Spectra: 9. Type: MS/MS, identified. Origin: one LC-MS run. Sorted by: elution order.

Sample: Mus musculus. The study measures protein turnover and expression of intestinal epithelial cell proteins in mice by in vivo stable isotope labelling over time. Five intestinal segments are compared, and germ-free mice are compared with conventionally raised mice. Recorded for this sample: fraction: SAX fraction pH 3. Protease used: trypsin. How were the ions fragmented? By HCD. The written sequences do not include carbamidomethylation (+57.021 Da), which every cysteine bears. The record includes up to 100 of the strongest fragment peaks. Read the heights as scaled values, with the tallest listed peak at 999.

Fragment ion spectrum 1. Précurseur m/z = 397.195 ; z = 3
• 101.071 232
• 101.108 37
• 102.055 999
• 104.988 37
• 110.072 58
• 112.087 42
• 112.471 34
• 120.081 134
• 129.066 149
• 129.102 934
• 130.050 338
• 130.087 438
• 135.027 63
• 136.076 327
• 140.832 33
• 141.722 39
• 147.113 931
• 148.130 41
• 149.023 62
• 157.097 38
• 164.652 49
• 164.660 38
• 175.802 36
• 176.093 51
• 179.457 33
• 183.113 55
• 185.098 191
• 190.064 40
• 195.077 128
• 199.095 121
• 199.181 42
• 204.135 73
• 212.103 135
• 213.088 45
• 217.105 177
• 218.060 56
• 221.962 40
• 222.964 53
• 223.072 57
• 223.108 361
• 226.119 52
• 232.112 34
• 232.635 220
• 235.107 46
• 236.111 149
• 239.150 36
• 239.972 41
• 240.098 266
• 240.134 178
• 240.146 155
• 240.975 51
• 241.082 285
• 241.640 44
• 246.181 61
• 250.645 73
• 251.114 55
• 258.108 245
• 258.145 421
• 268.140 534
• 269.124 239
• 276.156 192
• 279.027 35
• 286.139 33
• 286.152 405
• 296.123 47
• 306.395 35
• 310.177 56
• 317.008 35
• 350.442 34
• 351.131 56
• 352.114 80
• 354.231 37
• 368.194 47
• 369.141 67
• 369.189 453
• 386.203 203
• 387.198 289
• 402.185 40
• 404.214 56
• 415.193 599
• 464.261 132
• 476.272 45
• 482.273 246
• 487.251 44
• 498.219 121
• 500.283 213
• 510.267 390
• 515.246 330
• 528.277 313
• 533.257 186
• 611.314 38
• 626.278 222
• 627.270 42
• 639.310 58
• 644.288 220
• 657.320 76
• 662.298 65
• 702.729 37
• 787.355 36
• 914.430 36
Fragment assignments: 147.113 (y1), 276.156 (y2), 404.214 (y3), 533.257 (y4), 662.298 (y5), 286.152 (b2), 415.193 (b3), 528.277 (b4), 657.320 (b5), 914.430 (b7), 129.102 (y1-H2O), 130.087 (y1-NH3), 258.145 (y2-H2O), 386.203 (y3-H2O), 515.246 (y4-H2O), 644.288 (y5-H2O), 268.140 (b2-H2O), 269.124 (b2-NH3), 199.095 (b3-H2O(2+)), 510.267 (b4-H2O), 639.310 (b5-H2O), 102.055 (a1), 387.198 (a3), 500.283 (a4), 240.098 (internal-EQ-H2O), 258.108 (internal-EQ), 101.071 (imm. Q), 101.108 (imm. K), 112.087 (imm. R-NH3)
Plausible peptides:
#1 ERELEEQEK	99%
Backbone bonds with an ion: 7 of 8
Protein: Ubiquitin carboxyl-terminal hydrolase 47 (Usp47, Q8BY87)
Position in protein: 589-597

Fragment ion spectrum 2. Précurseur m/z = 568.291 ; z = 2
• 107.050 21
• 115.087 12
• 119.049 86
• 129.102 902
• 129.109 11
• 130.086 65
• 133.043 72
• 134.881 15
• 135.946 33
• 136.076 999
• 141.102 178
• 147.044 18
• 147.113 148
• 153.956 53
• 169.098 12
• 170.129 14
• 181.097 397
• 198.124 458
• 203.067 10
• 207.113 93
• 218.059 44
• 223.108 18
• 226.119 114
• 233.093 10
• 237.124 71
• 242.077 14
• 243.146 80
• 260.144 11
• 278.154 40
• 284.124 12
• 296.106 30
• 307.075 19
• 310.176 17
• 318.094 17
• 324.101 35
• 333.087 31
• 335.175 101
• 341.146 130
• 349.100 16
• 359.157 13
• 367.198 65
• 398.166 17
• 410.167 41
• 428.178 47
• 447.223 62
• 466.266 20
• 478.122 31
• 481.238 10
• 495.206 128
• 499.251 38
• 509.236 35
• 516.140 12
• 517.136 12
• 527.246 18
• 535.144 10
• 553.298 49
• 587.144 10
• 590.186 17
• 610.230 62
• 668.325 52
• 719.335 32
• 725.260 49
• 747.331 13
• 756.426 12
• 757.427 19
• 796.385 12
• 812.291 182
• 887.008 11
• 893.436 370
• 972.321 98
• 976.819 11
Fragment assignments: 147.113 (y1), 796.385 (y7), 893.436 (y8), 447.223 (y8(2+)), 243.146 (b2), 129.102 (y1-H2O), 130.086 (y1-NH3), 359.157 (y3-NH3), 226.119 (b2-NH3), 136.076 (imm. Y)
Plausible peptides:
#1 KNPGYLSNDK	90%
Backbone bonds with an ion: 3 of 9
Protein: Palmitoyltransferase ZDHHC23 (Zdhhc23, Q5Y5T3)
Position in protein: 184-193

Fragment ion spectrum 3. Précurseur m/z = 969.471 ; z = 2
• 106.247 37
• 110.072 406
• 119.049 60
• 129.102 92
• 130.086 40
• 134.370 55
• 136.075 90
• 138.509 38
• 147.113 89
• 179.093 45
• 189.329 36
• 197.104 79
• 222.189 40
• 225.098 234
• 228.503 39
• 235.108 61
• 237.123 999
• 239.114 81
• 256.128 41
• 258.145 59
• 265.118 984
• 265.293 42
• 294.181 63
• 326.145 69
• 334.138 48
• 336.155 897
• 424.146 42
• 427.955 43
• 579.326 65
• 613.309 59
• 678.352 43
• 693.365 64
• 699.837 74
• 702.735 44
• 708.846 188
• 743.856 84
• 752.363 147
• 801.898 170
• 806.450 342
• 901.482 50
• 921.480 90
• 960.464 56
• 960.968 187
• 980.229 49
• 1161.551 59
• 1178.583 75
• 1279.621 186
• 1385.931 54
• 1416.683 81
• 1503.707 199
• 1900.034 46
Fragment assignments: 147.113 (y1), 294.181 (y2), 579.326 (y4), 693.365 (y5), 806.450 (y6), 921.480 (y7), 1178.583 (y9), 1279.621 (y10), 1416.683 (y11), 708.846 (y11(2+)), 1503.707 (y12), 752.363 (y12(2+)), 801.898 (y13(2+)), 265.118 (b2), 336.155 (b3), 129.102 (y1-H2O), 130.086 (y1-NH3), 1161.551 (y9-NH3), 699.837 (y11-H2O(2+)), 743.856 (y12-NH3(2+)), 237.123 (a2), 960.464 (precursor-H2O(2+)), 960.968 (precursor-NH3(2+)), 197.104 (internal-SH-CO), 225.098 (internal-SH), 235.108 (internal-YA), 239.114 (internal-HT), 258.145 (internal-AVS), 326.145 (internal-SHT), 110.072 (imm. H), 136.075 (imm. Y)
Plausible peptides:
#1 TYAVSHTQEDLNREFK	99%
Backbone bonds with an ion: 12 of 15
Protein: UDP-glucuronosyltransferase 1A7 (Ugt1a7, Q6ZQM8)
Position in protein: 76-91

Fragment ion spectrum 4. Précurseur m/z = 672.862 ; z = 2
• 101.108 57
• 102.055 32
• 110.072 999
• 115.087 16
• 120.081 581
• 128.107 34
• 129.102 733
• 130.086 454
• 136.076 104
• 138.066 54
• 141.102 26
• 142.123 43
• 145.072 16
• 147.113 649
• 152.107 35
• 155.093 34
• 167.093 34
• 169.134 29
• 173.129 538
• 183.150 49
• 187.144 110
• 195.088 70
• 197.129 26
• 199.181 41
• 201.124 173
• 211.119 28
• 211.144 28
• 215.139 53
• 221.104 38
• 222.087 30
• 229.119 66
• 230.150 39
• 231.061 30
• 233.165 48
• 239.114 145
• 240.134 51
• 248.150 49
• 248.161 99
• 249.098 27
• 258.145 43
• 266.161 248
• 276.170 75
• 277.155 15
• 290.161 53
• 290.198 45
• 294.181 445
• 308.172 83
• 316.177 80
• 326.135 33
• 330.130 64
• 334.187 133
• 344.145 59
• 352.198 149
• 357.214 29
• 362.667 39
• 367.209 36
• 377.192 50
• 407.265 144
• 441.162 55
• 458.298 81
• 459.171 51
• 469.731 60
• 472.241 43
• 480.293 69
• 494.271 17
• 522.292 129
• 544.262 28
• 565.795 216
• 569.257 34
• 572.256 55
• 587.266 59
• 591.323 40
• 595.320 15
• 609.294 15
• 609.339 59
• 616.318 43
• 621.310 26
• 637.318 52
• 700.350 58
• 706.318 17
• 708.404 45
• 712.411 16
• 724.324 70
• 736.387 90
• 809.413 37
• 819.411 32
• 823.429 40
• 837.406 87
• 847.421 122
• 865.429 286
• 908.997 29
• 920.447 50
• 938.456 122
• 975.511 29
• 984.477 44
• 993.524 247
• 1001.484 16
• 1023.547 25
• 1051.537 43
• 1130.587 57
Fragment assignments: 147.113 (y1), 294.181 (y2), 407.265 (y3), 522.292 (y4), 637.318 (y5), 736.387 (y6), 865.429 (y7), 993.524 (y8), 1130.587 (y9), 565.795 (y9(2+)), 616.318 (y10(2+)), 215.139 (b2), 352.198 (b3), 480.293 (b4), 609.339 (b5), 708.404 (b6), 823.429 (b7), 938.456 (b8), 469.731 (b8(2+)), 1051.537 (b9), 129.102 (y1-H2O), 130.086 (y1-NH3), 276.170 (y2-H2O), 277.155 (y2-NH3), 847.421 (y7-H2O), 975.511 (y8-H2O), 197.129 (b2-H2O), 334.187 (b3-H2O), 591.323 (b5-H2O), 920.447 (b8-H2O), 187.144 (a2), 1023.547 (a9), 201.124 (internal-EV-CO), 211.119 (internal-TH-CO), 221.104 (internal-TH-H2O), 229.119 (internal-EV), 230.150 (internal-KE-CO), 231.061 (internal-DD), 239.114 (internal-TH), 240.134 (internal-KE-H2O), 258.145 (internal-KE), 266.161 (internal-HK), 326.135 (internal-EVD-H2O), 330.130 (internal-VDD), 344.145 (internal-EVD), 357.214 (internal-KEV), 367.209 (internal-THK), 459.171 (internal-EVDD), 472.241 (internal-KEVD), 494.271 (internal-HKEV), 101.108 (imm. K), 102.055 (imm. E), 110.072 (imm. H), 120.081 (imm. F)
Plausible peptides:
#1 LTHKEVDDLFK	99%
Backbone bonds with an ion: 10 of 10
Protein: Calmodulin-like protein 4 (Calml4, Q91WQ9)
Position in protein: 117-127

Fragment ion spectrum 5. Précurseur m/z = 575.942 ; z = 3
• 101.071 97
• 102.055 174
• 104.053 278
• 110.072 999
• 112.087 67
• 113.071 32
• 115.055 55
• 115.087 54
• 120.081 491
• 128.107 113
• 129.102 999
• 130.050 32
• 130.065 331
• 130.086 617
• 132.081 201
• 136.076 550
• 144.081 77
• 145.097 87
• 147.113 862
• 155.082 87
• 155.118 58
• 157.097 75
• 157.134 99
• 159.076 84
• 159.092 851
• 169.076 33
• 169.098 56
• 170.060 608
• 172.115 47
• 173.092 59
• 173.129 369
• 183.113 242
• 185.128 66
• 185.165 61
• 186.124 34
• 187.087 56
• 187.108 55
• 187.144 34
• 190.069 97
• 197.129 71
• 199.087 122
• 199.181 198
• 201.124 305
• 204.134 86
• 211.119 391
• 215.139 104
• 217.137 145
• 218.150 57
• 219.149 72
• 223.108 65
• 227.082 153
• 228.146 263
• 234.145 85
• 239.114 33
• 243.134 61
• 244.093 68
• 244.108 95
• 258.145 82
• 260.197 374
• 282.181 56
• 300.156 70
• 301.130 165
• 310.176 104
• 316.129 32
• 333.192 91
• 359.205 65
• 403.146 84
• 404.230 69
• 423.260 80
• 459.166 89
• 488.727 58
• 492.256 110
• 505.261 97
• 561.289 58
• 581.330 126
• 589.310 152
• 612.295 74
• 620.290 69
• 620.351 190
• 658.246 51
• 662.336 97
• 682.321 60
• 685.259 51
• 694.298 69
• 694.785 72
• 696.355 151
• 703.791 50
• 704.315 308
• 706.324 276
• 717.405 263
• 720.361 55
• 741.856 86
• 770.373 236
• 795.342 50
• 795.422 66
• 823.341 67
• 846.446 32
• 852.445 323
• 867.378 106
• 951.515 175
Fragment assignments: 147.113 (y1), 620.351 (y5), 717.405 (y6), 359.205 (y6(2+)), 846.446 (y7), 741.856 (y12(2+)), 770.373 (y13(2+)), 244.108 (b2), 129.102 (y1-H2O), 130.086 (y1-NH3), 703.791 (b12-NH3(2+)), 102.055 (imm. E), 104.053 (imm. M), 112.087 (imm. R-NH3), 120.081 (imm. F), 136.076 (imm. Y), 159.092 (imm. W)
Plausible peptides:
#1 WGMFSRDEPPGYRK	90%
Backbone bonds with an ion: 6 of 13
Protein: Sucrase-isomaltase, intestinal (Mgam, A0A571BF69)
Position in protein: 2914-2927

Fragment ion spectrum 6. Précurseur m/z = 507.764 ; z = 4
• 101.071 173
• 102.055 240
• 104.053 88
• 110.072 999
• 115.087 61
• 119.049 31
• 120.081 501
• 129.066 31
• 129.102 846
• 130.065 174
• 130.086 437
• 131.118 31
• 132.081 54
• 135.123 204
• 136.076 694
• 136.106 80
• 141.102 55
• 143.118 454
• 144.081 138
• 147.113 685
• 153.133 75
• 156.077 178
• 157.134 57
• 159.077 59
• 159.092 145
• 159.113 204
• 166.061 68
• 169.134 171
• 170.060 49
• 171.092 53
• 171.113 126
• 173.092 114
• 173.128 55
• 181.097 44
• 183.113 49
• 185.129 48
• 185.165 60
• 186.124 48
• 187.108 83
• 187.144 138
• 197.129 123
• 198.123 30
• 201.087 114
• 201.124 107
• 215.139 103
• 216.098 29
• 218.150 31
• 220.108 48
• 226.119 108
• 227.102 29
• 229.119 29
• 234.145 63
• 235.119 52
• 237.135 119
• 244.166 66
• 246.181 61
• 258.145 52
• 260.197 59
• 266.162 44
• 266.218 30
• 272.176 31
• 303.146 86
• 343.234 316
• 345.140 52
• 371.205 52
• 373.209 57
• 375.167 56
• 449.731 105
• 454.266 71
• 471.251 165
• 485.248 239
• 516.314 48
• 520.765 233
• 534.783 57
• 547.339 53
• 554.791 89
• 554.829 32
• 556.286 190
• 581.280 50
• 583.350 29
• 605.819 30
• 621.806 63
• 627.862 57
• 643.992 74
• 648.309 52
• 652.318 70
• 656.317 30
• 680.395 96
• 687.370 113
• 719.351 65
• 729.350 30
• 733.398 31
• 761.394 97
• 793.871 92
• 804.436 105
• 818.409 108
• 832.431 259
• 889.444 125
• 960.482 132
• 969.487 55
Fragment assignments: 147.113 (y1), 246.181 (y2), 343.234 (y3), 687.370 (y6), 889.444 (y8), 960.482 (y9), 171.113 (b2), 818.409 (b7), 534.783 (b9(2+)), 605.819 (b11(2+)), 129.102 (y1-H2O), 130.086 (y1-NH3), 454.266 (y4-H2O), 143.118 (a2), 345.140 (internal-SQE), 101.071 (imm. Q), 102.055 (imm. E), 104.053 (imm. M), 110.072 (imm. H), 136.076 (imm. Y)
Plausible peptides:
#1 VAEAYRQLHAAMSQEPVK	99%
Backbone bonds with an ion: 9 of 17
Protein: Rhophilin-2 (Rhpn2, Q8BWR8)
Position in protein: 317-334

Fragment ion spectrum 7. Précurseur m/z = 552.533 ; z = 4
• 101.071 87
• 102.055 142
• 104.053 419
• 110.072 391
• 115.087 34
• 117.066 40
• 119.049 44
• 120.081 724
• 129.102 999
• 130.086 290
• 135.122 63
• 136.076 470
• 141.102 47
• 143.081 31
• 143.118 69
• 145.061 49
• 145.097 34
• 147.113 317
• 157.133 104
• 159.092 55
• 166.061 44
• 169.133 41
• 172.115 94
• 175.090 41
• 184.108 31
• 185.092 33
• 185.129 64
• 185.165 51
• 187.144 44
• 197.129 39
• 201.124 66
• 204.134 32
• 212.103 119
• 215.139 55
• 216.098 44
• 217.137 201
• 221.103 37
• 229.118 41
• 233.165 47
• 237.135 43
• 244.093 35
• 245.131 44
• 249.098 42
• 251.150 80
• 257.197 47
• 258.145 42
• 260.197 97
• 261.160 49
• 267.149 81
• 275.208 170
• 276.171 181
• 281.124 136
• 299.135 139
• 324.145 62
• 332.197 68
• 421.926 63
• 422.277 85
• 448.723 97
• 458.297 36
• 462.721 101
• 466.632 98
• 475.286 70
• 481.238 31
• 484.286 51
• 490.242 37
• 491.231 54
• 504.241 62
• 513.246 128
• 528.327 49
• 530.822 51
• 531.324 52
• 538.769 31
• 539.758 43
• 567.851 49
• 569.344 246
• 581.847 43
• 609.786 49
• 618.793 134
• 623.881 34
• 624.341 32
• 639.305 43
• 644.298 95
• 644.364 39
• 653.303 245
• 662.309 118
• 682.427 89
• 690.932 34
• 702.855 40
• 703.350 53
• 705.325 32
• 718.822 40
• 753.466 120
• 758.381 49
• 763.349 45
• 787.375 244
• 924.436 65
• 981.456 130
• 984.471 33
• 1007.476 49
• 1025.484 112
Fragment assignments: 147.113 (y1), 275.208 (y2), 422.277 (y3), 569.344 (y4), 682.427 (y5), 753.466 (y6), 703.350 (y18(3+)), 484.286 (b4), 787.375 (b7), 924.436 (b8), 462.721 (b8(2+)), 1025.484 (b9), 513.246 (b9(2+)), 618.793 (b11(2+)), 662.309 (b12(2+)), 763.349 (b14(2+)), 129.102 (y1-H2O), 130.086 (y1-NH3), 257.197 (y2-H2O), 1007.476 (b9-H2O), 504.241 (b9-H2O(2+)), 609.786 (b11-H2O(2+)), 653.303 (b12-H2O(2+)), 718.822 (b13-H2O(2+)), 185.165 (a2), 157.133 (internal-AI-CO), 184.108 (internal-PN-CO), 185.129 (internal-AI), 212.103 (internal-PN), 233.165 (internal-IF-CO), 261.160 (internal-IF), 276.171 (internal-FK), 281.124 (internal-PNS-H2O), 299.135 (internal-PNS), 332.197 (internal-AIF), 104.053 (imm. M), 110.072 (imm. H), 120.081 (imm. F)
Plausible peptides:
#1 VLRDMGDHTPNSMAIFFKK	99%
Backbone bonds with an ion: 13 of 18
Protein: Rho guanine nucleotide exchange factor 5 (Arhgef5, E9Q7D5)
Position in protein: 63-81

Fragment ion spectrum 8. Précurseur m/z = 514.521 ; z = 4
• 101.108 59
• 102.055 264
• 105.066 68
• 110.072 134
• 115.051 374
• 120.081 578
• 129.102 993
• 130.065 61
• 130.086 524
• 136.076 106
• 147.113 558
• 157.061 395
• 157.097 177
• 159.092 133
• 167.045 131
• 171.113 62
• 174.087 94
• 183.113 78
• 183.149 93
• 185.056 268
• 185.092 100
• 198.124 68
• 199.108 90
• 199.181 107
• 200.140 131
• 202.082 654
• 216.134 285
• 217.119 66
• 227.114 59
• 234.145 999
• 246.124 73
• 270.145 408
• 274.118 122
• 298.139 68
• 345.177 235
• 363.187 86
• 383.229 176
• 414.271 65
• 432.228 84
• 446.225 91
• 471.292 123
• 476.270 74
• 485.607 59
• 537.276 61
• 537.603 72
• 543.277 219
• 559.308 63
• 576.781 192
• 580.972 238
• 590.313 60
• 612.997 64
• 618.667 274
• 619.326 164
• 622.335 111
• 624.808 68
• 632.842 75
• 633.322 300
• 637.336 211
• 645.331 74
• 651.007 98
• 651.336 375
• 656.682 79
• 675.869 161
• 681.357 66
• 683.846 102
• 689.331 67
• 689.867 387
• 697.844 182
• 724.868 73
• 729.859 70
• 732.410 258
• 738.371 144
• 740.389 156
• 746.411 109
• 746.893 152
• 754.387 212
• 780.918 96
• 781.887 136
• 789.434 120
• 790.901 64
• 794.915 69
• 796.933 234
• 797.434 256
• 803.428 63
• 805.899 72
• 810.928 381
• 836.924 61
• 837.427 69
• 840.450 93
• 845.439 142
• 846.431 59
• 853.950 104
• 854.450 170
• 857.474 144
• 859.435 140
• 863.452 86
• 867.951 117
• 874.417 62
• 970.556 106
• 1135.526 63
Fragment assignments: 147.113 (y1), 234.145 (y2), 363.187 (y3), 476.270 (y4), 590.313 (y5), 543.277 (y13(3+)), 580.972 (y14(3+)), 618.667 (y15(3+)), 656.682 (y16(3+)), 202.082 (b2), 129.102 (y1-H2O), 130.086 (y1-NH3), 216.134 (y2-H2O), 217.119 (y2-NH3), 345.177 (y3-H2O), 683.846 (y11-H2O(2+)), 805.899 (y13-NH3(2+)), 185.056 (b2-NH3), 298.139 (b3-NH3), 651.336 (b11-NH3(2+)), 724.868 (b12-NH3(2+)), 781.887 (b13-NH3(2+)), 174.087 (a2), 101.108 (imm. K), 102.055 (imm. E), 120.081 (imm. F)
Plausible peptides:
#1 SNLLSRFTRNEFNLESK	99%
Backbone bonds with an ion: 9 of 16
Probable co-eluting peptide: SPLSWIEEKGPGLK, charge 3, m/z 514.28; its peaks: 185.092 (b2), 414.271 (y4), 471.292 (y5), 857.474 (y8), 970.556 (y9)

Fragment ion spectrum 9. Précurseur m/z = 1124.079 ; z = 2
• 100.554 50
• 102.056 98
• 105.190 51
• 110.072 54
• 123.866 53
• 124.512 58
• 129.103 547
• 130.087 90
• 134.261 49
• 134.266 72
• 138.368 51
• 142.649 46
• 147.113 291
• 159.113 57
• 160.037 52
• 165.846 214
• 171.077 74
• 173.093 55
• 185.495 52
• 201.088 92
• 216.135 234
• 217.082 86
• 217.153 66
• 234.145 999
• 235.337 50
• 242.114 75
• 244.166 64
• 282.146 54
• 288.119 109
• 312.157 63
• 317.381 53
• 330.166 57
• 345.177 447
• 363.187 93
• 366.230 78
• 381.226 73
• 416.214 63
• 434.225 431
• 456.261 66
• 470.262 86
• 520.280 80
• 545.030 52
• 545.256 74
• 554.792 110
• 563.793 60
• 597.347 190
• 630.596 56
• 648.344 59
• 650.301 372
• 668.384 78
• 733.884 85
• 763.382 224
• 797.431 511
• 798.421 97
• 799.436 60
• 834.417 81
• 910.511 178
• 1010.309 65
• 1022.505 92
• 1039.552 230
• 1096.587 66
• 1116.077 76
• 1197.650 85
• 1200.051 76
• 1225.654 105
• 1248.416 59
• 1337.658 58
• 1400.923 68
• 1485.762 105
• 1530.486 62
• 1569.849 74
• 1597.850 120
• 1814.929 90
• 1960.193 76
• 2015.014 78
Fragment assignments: 147.113 (y1), 234.145 (y2), 363.187 (y3), 434.225 (y4), 650.301 (y6), 763.382 (y7), 834.417 (y8), 1022.505 (y10), 597.347 (b5), 668.384 (b6), 797.431 (b7), 910.511 (b8), 1039.552 (b9), 563.793 (b10(2+)), 1225.654 (b11), 1597.850 (b15), 799.436 (b15(2+)), 129.103 (y1-H2O), 130.087 (y1-NH3), 216.135 (y2-H2O), 345.177 (y3-H2O), 416.214 (y4-H2O), 545.256 (y5-H2O), 381.226 (b3-NH3), 554.792 (b10-H2O(2+)), 733.884 (b14-H2O(2+)), 173.093 (internal-TA), 201.088 (internal-AE), 217.082 (internal-ES), 288.119 (internal-SEA), 312.157 (internal-LES-H2O), 330.166 (internal-LES), 102.056 (imm. E)
Plausible peptides:
#1 LQRAQAELESVSTALSEAESK	99%
Backbone bonds with an ion: 14 of 20
Protein: Myosin-14 (Myh14, Q6URW6)
Position in protein: 1303-1323